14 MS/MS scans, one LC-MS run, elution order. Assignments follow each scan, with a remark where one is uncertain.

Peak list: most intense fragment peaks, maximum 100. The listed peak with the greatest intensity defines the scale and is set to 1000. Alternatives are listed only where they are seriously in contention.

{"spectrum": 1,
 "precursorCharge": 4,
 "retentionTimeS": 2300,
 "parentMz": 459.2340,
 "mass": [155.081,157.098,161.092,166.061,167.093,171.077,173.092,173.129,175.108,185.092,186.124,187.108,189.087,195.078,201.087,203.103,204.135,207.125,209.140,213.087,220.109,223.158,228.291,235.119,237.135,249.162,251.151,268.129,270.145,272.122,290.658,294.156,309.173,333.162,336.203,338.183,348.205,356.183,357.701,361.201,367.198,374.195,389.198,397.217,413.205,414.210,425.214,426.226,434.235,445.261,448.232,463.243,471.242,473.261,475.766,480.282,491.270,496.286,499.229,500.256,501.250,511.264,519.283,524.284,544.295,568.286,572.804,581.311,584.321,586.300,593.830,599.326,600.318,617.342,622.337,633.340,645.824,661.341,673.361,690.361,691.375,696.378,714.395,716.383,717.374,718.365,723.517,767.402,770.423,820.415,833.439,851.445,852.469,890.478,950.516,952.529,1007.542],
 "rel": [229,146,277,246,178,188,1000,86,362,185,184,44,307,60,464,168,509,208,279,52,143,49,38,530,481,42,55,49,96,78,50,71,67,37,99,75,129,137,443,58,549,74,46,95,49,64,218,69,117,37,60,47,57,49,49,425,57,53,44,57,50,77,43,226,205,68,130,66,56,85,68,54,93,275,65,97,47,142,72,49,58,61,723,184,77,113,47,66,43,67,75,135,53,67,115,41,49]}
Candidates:
1) AETTSTVH[Carbamidomethyl]VHPHLYGK [0.35]
2) other [0.65]
Assigned peaks:
a2	173.092
y2-H2O	186.124
y2-NH3	187.108
b2	201.087
y2	204.135
y5 2+	309.173
int. PHL	348.205
y6 2+	357.701
y3	367.198
y7 2+	426.226
y8 2+	475.766
y4	480.282
int. PHLY	511.264
int. PHLYG	568.286
y9 2+	572.804
y5-NH3	600.318
y5	617.342
y10 2+	622.337
y6	714.395
y12 2+	716.383
y7	851.445
y8	950.516

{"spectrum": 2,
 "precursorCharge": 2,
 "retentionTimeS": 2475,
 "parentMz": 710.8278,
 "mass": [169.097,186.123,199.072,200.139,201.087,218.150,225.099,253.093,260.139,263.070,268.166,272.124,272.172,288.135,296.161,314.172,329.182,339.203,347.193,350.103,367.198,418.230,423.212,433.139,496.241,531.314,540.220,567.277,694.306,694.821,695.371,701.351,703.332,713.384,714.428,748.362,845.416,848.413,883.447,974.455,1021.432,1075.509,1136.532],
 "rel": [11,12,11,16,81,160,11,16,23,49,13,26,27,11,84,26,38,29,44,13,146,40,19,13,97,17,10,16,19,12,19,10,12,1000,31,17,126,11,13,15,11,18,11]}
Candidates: unassigned

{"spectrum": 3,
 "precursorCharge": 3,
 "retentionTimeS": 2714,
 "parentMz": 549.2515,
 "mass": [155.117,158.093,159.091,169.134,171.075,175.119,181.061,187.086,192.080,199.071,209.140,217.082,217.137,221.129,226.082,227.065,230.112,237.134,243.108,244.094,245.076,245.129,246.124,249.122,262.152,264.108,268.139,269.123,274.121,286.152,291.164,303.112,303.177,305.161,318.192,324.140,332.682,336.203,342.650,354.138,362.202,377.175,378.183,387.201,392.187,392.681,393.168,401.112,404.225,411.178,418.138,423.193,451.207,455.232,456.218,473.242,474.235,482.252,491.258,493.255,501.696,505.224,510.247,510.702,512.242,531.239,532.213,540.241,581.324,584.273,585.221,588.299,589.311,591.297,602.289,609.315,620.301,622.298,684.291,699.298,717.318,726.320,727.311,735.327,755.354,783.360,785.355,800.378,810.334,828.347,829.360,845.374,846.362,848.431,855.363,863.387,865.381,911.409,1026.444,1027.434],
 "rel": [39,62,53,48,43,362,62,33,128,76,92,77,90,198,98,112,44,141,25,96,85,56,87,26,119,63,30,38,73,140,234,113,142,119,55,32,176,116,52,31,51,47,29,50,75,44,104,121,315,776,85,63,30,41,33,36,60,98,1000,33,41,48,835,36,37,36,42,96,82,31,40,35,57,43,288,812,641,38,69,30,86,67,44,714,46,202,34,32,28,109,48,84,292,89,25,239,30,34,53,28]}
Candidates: none found

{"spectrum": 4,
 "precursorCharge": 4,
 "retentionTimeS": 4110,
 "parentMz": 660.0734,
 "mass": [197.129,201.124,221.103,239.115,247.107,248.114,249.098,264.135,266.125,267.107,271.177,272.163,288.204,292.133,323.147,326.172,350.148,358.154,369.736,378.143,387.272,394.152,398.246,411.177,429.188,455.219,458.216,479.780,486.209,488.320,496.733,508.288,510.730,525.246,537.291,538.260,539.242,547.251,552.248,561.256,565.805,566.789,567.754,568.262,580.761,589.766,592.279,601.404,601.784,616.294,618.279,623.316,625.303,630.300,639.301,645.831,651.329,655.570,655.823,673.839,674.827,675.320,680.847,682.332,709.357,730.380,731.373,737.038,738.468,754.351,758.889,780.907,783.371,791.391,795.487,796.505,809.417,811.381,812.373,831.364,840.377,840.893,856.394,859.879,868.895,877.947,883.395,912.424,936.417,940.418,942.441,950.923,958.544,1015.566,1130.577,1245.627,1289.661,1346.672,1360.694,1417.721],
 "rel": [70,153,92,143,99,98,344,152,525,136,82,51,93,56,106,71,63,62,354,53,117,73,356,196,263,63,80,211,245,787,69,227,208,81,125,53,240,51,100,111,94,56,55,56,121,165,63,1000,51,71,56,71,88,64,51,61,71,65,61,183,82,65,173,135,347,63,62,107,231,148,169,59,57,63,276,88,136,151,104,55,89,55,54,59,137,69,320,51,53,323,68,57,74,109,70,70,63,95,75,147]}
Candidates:
1) HQYPVEEHTVATDDGYH[Carbamidomethyl]LTVLR [0.70]
2) other [0.30]
Assigned peaks:
int. PV	197.129
int. TV	201.124
int. HT-H2O	221.103
int. HT	239.115
b2-H2O	248.114
b2-NH3	249.098
b2	266.125
y2-NH3	271.177
int. TVA	272.163
y2	288.204
int. PVE	326.172
int. YH[Carbamidomethyl]	358.154
y3	387.272
y6 2+	398.246
b3-H2O	411.177
b3	429.188
y7 2+	479.780
y4	488.320
y8 2+	508.288
b8 2+	510.730
b9-H2O 2+	552.248
b9 2+	561.256
y9 2+	565.805
y5	601.404
b10-H2O 2+	601.784
y10 2+	623.316
b5	625.303
parent-H2O 4+	655.570
parent-NH3 4+	655.823
y11 2+	673.839
y12 2+	709.357
y19 3+	737.038
b6	754.351
y13 2+	758.889
y20 3+	791.391
y6	795.487
y14 2+	809.417
b15-H2O 2+	831.364
b15 2+	840.377
y15 2+	877.947
b7	883.395
y7	958.544
y8	1015.566
y10	1245.627
y11	1346.672
y12	1417.721

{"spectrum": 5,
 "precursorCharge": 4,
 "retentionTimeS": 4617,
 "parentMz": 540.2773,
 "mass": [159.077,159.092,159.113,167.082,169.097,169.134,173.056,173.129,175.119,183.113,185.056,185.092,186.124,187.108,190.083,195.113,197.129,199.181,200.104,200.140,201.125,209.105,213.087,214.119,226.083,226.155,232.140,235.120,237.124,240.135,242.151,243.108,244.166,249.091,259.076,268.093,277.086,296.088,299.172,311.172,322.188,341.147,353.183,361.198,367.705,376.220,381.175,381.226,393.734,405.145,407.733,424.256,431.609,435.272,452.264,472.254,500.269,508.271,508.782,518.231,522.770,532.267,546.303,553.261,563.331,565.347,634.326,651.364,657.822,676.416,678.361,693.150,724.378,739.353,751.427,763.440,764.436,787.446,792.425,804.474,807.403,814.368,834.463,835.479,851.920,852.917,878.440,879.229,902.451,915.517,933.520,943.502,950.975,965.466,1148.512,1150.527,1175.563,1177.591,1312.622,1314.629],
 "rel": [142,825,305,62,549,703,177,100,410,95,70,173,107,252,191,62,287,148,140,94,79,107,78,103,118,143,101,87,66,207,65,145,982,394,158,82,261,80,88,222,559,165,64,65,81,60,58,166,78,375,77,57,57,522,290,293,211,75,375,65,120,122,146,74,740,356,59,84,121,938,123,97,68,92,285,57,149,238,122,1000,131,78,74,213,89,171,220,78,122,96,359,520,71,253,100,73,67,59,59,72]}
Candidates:
1) VSAPVNLYHSH[Oxidation]DAWLAHPK [0.45]
2) VSAPVNLYH[Oxidation]SHDAWLAHPK [0.25]
3) other [0.30]
Assigned peaks (first sequence):
imm(W)	159.092
a2	159.113
b2-H2O	169.097
b2	187.108
y2-H2O	226.155
b3-H2O	240.135
y2	244.166
int. PVN	311.172
int. LAH	322.188
y6-NH3 2+	367.705
y6 2+	376.220
y3	381.226
int. PVNL	424.256
y4	452.264
int. WLAH	508.271
y5	565.347
y16 3+	634.326
y11 2+	657.822
int. PVNLYH	724.378
y12 2+	739.353
y6	751.427
y14 2+	852.917
y15 2+	902.451
y16 2+	950.975
y10	1177.591
y11	1314.629

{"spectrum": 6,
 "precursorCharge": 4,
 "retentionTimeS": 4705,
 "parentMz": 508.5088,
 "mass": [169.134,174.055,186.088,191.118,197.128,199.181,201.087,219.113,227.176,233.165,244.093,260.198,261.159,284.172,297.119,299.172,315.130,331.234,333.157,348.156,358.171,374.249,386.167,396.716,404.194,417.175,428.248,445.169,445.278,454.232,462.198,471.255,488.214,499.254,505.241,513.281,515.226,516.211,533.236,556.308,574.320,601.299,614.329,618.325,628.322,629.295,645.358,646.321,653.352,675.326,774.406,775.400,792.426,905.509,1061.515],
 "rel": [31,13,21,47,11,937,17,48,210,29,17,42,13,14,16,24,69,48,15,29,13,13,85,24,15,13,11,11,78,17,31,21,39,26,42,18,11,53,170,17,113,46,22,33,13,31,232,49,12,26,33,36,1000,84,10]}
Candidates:
1) VAYHFGVPVGAEW[Trp->Kynurenin]TGTAHK [0.35]
2) other [0.65]
Assigned peaks:
y2	284.172
y5	513.281
y6	614.329
b6	675.326
b7	774.406
y10	1061.515

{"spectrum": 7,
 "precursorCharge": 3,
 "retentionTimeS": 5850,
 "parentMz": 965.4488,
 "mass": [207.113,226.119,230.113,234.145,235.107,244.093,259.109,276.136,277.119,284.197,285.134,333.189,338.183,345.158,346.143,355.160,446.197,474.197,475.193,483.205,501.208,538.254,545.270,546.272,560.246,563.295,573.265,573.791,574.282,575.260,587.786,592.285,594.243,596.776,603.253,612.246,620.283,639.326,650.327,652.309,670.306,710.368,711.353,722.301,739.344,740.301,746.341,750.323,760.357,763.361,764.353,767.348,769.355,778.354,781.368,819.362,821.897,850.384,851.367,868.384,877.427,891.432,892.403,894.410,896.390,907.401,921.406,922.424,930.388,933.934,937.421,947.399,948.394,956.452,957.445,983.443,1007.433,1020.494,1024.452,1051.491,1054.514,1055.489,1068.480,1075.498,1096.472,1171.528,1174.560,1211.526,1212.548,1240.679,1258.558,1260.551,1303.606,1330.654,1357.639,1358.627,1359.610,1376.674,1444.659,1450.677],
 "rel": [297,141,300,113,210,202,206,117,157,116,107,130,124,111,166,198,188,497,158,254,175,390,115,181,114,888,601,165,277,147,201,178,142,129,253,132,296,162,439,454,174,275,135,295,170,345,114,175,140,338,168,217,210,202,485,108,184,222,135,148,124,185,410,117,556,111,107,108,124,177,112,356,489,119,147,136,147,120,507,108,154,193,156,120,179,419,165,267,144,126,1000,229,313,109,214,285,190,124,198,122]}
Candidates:
1) AIVM[Oxidation]AHAPDH[Oxidation]VEFSVSFQDMSPQYR [0.40]
2) AIVM[Oxidation]AHAP[Oxidation]DHVEFSVSFQDMSPQYR [0.25]
3) other [0.35]
Assigned peaks (first sequence):
b3	284.197
y2	338.183
b10 2+	538.254
y4-NH3	546.272
y4	563.295
b11 2+	587.786
b6	639.326
y5	650.327
b12 2+	652.309
y11-H2O 2+	670.306
b7	710.368
b14-H2O 2+	760.357
y6-H2O	763.361
b14 2+	769.355
y6	781.368
y7	896.390
y8-NH3	1007.433
y8	1024.452
b10	1075.498
y9	1171.528
b11	1174.560
y10	1258.558
b12	1303.606
y11	1357.639
y12	1444.659
b13	1450.677

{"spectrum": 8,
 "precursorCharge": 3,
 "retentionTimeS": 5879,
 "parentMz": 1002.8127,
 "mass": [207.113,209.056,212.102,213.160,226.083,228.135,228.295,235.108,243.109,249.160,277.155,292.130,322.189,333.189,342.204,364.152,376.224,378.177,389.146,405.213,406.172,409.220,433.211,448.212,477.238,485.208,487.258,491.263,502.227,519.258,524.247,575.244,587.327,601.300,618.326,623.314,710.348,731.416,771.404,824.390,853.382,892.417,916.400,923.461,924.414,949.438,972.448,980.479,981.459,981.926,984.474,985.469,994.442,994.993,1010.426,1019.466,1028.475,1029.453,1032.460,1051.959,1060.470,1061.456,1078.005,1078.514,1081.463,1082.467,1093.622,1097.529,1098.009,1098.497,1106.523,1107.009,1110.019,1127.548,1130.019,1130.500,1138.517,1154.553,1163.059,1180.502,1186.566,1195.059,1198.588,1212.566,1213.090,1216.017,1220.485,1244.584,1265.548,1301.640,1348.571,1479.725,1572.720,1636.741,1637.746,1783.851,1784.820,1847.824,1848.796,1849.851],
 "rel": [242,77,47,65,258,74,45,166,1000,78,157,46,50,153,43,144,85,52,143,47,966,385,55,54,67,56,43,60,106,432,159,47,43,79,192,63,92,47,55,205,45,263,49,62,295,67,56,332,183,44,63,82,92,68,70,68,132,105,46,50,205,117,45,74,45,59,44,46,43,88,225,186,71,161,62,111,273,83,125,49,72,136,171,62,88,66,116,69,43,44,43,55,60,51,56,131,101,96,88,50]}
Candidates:
1) NQYLVLGVGTNPNGD[Dehydrated]HM[Oxidation]AFGVNSVDSFR [0.75]
2) NQYLVLGVGTNPNGD[Dehydrated]H[Oxidation]MAFGVNSVDSFR [0.05]
3) other [0.20]
Assigned peaks (first sequence):
int. SF-CO	207.113
int. NP	212.102
int. LV	213.160
b2-NH3	226.083
int. SF	235.108
b2	243.109
int. YL-CO	249.160
int. YL	277.155
int. QY	292.130
y2	322.189
int. YLV	376.224
a3	378.177
b3-NH3	389.146
int. QYL	405.213
b3	406.172
y3	409.220
a4	491.263
b4-NH3	502.227
b4	519.258
y4	524.247
b5-NH3	601.300
b5	618.326
y5	623.314
y6	710.348
b6	731.416
b7-NH3	771.404
y7	824.390
y17-CH4SO 2+	892.417
y8	923.461
y17 2+	924.414
y9	980.479
y20-CH4SO 2+	1028.475
y20-NH3 2+	1051.959
y20 2+	1060.470
y21-CH4SO 2+	1078.005
y21-CH4SO 2+ isotope	1078.514
y21 2+	1110.019
y10	1127.548
y22 2+	1138.517
y23-CH4SO 2+	1163.059
y23 2+	1195.059
y11	1198.588
y24 2+	1244.584
y15-CH4SO	1572.720
y15	1636.741
y15 isotope	1637.746
y17	1847.824

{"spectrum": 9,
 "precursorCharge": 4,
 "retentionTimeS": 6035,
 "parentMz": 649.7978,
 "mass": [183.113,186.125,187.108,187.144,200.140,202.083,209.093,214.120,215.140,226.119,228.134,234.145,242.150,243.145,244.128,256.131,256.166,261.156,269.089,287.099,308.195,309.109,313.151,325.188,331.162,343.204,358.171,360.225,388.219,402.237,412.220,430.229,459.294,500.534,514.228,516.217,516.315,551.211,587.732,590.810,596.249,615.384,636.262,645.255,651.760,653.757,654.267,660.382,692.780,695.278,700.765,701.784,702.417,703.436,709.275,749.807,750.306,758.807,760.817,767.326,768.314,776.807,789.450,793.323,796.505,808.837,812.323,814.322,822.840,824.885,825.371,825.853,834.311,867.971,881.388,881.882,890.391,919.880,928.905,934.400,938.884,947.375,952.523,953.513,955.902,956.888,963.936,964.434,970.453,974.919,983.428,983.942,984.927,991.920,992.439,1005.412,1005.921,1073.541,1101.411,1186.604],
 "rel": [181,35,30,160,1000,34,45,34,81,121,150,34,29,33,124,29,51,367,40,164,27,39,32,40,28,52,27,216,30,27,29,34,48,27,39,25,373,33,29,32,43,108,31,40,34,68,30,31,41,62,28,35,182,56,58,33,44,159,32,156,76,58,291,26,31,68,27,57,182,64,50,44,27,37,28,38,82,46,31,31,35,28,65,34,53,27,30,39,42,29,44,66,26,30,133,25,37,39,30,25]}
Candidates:
1) NIDGNVGFMDTLSNQYSSVGVVNK, carrying a calcium ion in place of two protons (+37.947 Da) at an undetermined site [0.90]
Assigned peaks:
int. NV-CO	186.125
int. SV	187.108
int. TL-CO	187.144
a2	200.140
int. SN	202.083
int. NV	214.120
int. TL	215.140
b2	228.134
y2-H2O	243.145
y2-NH3	244.128
int. VGV	256.166
y2	261.156
int. DGN	287.099
y6 2+	308.195
int. SSVG	331.162
y3	360.225
y4	459.294
b5	514.228
y5	516.315
y6	615.384
y7	702.417
y8	789.450
y15 2+	824.885
y16-H2O 2+	881.388
y16-NH3 2+	881.882
y17 2+	963.936
y17 2+ isotope	964.434
y18-NH3 2+	983.942
y18 2+	992.439
b10	1101.411

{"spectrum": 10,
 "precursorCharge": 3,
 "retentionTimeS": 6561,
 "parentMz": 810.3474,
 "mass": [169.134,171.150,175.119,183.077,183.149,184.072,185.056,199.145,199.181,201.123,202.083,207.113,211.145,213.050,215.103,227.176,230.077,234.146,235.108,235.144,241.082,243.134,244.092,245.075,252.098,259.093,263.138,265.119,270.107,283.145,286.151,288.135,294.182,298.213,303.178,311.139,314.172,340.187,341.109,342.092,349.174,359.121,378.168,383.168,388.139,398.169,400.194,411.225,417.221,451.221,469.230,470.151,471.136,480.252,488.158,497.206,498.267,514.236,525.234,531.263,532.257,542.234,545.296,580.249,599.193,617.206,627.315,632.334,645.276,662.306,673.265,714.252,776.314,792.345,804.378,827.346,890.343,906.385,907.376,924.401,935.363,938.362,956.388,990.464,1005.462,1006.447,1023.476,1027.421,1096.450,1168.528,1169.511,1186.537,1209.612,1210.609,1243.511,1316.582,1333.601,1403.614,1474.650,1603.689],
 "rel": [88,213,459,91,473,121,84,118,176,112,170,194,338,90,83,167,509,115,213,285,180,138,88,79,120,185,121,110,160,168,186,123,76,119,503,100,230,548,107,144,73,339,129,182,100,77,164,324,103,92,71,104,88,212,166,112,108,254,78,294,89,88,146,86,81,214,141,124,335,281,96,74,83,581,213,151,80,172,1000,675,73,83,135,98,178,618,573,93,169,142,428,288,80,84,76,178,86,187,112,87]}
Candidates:
1) NDEEEPLEAS[Dehydrated]FYVDFMNNQR [0.85]
2) other [0.15]
Molecular formula: C105H149N27O38S
Bonds covered: 17 of 19
Stretches of unproven order: N1-D2, D14-F15
Assigned peaks:
y1	175.119
int. PL-CO	183.149
a2	202.083
int. PL	211.145
b2-NH3	213.050
int. VD	215.103
b2	230.077
int. YV-CO	235.144
int. EE-H2O	241.082
int. LE	243.134
int. DE	245.075
int. EAS[Dehydrated]-H2O	252.098
int. EE	259.093
int. YV	263.138
int. EAS[Dehydrated]	270.107
int. FY-CO	283.145
y2-NH3	286.151
int. AS[Dehydrated]F	288.135
y2	303.178
int. FY	311.139
int. LEA	314.172
int. EPL	340.187
b3-H2O	341.109
b3-NH3	342.092
b3	359.121
int. YVD	378.168
int. EEE	388.139
y3-NH3	400.194
int. PLEA	411.225
y3	417.221
int. EEPL	469.230
b4-H2O	470.151
b4-NH3	471.136
b4	488.158
y4-NH3	514.236
int. FYVD	525.234
y4	531.263
b5-H2O	599.193
b5	617.206
int. PLEAS[Dehydrated]F	627.315
y5-NH3	645.276
y5	662.306
b6	714.252
y6-NH3	792.345
b7	827.346
y7-H2O	906.385
y7-NH3	907.376
y7	924.401
b8	956.388
y8-H2O	1005.462
y8-NH3	1006.447
y8	1023.476
b9	1027.421
b10	1096.450
y9-H2O	1168.528
y9-NH3	1169.511
y9	1186.537
b11	1243.511
y10-NH3	1316.582
y10	1333.601

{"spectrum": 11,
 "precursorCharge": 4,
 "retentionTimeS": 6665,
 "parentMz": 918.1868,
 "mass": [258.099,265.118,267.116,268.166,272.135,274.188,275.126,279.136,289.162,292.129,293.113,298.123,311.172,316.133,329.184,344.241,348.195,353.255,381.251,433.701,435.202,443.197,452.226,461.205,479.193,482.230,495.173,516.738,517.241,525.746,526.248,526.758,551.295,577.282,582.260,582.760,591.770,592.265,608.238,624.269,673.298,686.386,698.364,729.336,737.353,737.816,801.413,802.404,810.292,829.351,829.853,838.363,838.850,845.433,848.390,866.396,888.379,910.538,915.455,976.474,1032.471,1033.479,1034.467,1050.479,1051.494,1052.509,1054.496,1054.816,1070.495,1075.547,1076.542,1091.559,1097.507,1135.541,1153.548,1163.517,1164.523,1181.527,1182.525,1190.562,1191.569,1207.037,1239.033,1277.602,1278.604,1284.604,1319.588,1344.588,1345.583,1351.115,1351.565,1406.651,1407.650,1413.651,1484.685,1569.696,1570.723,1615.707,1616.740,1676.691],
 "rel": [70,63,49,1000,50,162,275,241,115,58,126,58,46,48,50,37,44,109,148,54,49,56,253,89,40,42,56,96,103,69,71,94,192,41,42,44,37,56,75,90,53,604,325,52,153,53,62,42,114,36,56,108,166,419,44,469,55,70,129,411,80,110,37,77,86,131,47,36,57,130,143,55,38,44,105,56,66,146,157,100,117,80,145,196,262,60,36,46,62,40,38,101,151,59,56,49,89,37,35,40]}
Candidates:
1) [Delta:H(2)C(2)]-VAAIQSIFISHPTGEMM[Oxidation]QAMAEMTHNDPSVEVR [0.15]
2) [Delta:H(2)C(2)]-VAAIQSIFISHPTGEM[Oxidation]MQAMAEMTHNDPSVEVR [0.10]
3) [Delta:H(2)C(2)]-VAAIQSIFISHPTGEMMQAM[Oxidation]AEMTHNDPSVEVR [0.10]
4) other [0.65]
Assigned peaks (first sequence):
b3	268.166
y2	274.188
int. IQS-H2O	311.172
int. IQS	329.184
int. SIF	348.195
a4	353.255
b4	381.251
y9 2+	526.758
y10 2+	577.282
y6	686.386
y7	801.413
y8	915.455
y9	1052.509
y10-H2O	1135.541
y22-CH4SO 2+	1207.037
y22 2+	1239.033
y11	1284.604
y12	1413.651
y13	1484.685

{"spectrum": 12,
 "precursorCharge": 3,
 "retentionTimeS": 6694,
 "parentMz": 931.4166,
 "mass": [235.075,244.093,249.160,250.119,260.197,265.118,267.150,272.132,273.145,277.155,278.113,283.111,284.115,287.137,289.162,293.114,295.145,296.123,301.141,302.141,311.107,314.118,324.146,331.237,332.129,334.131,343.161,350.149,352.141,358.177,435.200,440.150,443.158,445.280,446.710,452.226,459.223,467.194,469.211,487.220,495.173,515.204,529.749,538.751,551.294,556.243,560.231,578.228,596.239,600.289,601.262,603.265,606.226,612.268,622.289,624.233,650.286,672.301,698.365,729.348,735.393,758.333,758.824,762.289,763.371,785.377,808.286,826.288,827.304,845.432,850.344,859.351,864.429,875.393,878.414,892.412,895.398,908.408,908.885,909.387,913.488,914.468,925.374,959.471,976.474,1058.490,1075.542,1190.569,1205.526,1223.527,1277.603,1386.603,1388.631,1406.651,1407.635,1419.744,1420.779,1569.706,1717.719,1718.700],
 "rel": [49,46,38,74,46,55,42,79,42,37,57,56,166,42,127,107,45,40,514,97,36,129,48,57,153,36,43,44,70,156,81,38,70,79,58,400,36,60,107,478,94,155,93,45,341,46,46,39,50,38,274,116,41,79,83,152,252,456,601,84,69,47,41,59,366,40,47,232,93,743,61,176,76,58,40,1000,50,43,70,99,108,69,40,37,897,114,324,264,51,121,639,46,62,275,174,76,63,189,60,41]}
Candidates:
1) [Delta:H(2)C(2)]-HHWYLEPSM[Oxidation]YESDVMFFVYNR [0.65]
2) other [0.35]
Assigned peaks:
int. SM[Oxidation]	235.075
int. YL-CO	249.160
int. YN-CO	250.119
int. YE-CO	265.118
int. FF-CO	267.150
a2	273.145
int. YL	277.155
int. YN	278.113
int. M[Oxidation]Y-CO	283.111
y2	289.162
int. YE	293.114
int. FF	295.145
b2	301.141
int. M[Oxidation]Y	311.107
int. PSM[Oxidation]-H2O	314.118
int. HW	324.146
int. PSM[Oxidation]	332.129
int. WY	350.149
y3-NH3	435.200
int. M[Oxidation]YE	440.150
b6 2+	446.710
y3	452.226
a3	459.223
b3-H2O	469.211
b3	487.220
int. YESD	495.173
b8-H2O 2+	529.749
b8 2+	538.751
y4	551.294
b9-H2O 2+	603.265
b9 2+	612.268
a4	622.289
int. PSM[Oxidation]YE	624.233
b4	650.286
y5	698.365
b5	763.371
y6	845.432
b13-H2O 2+	850.344
b13 2+	859.351
b6	892.412
b14 2+	908.885
b14 2+ isotope	909.387
y7	976.474
b8-H2O	1058.490
y8	1075.542
y9	1190.569
b9-H2O	1205.526
b9	1223.527
y10	1277.603
b10	1386.603
y11-H2O	1388.631
y11	1406.651
y12	1569.706

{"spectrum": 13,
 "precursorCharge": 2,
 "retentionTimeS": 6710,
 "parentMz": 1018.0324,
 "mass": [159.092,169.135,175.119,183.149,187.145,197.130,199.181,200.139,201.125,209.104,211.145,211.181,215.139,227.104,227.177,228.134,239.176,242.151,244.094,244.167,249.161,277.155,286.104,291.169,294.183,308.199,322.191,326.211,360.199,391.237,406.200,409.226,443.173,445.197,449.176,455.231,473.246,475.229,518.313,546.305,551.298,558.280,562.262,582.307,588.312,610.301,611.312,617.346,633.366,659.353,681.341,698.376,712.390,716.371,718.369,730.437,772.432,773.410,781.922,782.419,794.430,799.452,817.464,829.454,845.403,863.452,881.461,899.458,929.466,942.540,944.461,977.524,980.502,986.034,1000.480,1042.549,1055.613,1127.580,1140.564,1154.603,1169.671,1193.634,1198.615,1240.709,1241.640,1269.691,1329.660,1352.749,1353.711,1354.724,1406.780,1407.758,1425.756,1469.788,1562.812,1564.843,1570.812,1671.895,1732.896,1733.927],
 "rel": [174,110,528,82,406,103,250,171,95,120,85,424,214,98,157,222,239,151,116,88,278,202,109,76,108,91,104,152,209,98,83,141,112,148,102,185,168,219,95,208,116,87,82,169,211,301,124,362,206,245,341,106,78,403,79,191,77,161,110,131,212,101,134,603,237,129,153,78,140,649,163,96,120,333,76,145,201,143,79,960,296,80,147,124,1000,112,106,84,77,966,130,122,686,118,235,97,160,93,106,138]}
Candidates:
1) [Delta:H(2)C(2)]-IVSM[Oxidation]HALSPIVYMNYVR [0.90]
Bonds covered: 12 of 16
Protein's organism: Bombyx mori
Stretches of unproven order: I1-V2, P9-I10, N14-V16
Assigned peaks:
y1	175.119
a2	211.181
b2	239.176
b3-H2O	308.199
int. HAL	322.191
b3	326.211
int. SM[Oxidation]HA	443.173
b4-H2O	455.231
b4	473.246
b10 2+	546.305
y4	551.298
a5	582.307
b5	610.301
b6-CH4SO	617.346
b6	681.341
y13-NH3 2+	773.410
y13 2+	781.922
y13 2+ isotope	782.419
b7	794.430
b8-CH4SO	817.464
y6	845.403
b8-H2O	863.452
b8	881.461
y7	944.461
parent-CH4SO 2+	986.034
y9	1154.603
y10	1241.640
b12	1353.711
y11	1354.724
y12-H2O	1407.758
y12	1425.756
y13	1562.812
y15-CH4SO	1732.896

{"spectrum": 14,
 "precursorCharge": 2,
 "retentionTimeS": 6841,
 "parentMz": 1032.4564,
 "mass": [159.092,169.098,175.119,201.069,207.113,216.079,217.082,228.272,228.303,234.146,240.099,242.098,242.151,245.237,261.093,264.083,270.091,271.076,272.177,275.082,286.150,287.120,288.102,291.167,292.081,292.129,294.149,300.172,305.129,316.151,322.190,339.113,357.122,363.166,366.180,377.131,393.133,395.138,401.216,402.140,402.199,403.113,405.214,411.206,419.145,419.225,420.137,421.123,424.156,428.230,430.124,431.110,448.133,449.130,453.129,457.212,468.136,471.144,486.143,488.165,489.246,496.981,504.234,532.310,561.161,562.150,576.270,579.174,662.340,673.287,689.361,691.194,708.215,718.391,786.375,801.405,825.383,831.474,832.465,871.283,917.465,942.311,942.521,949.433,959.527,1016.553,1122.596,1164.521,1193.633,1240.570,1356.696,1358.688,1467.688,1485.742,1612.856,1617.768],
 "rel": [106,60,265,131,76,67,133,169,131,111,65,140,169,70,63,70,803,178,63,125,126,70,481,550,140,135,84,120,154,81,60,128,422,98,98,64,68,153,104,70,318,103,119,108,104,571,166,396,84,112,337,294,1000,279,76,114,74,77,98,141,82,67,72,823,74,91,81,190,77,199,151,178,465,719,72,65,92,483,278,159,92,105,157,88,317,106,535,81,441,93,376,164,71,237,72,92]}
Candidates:
1) [Delta:H(2)C(2)]-M[Oxidation]NC[Carbamidomethyl]MEYAYQLWLQGSK [0.40]
2) other [0.60]
Assigned peaks:
imm(W)	159.092
y2	234.146
int. QL	242.151
int. ME	261.093
int. C[Carbamidomethyl]M-CO	264.083
b2-H2O	270.091
b2-NH3	271.076
int. LW-CO	272.177
int. NC[Carbamidomethyl]	275.082
b2	288.102
y3	291.167
int. C[Carbamidomethyl]M	292.081
int. YQ	292.129
int. LW	300.172
int. AYQ	363.166
y4-H2O	401.216
y4-NH3	402.199
int. C[Carbamidomethyl]ME-H2O	403.113
int. YQL	405.214
y4	419.225
a3	420.137
int. C[Carbamidomethyl]ME	421.123
int. MEY	424.156
int. QLW	428.230
b3-H2O	430.124
b3-NH3	431.110
b3	448.133
y5	532.310
b4-H2O	561.161
b4-NH3	562.150
b4	579.174
b5-NH3	691.194
b5	708.215
y6	718.391
y7	831.474
b6	871.283
b7	942.311
y8	959.527
y9	1122.596
y10	1193.633
y11	1356.696
y12	1485.742

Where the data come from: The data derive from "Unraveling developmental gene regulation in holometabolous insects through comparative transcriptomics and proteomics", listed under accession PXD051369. Material from Bombyx mori was analysed. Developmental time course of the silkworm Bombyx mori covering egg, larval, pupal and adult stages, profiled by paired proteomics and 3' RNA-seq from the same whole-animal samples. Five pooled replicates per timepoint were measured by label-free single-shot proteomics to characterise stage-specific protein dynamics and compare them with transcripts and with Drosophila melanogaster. Conditions of this sample: material: whole animal; time: egg, freshly laid (white); stage: egg. Proteins were subjected to digestion with trypsin. Tandem mass spectra were obtained on Orbitrap Exploris 480 by means of HCD fragmentation.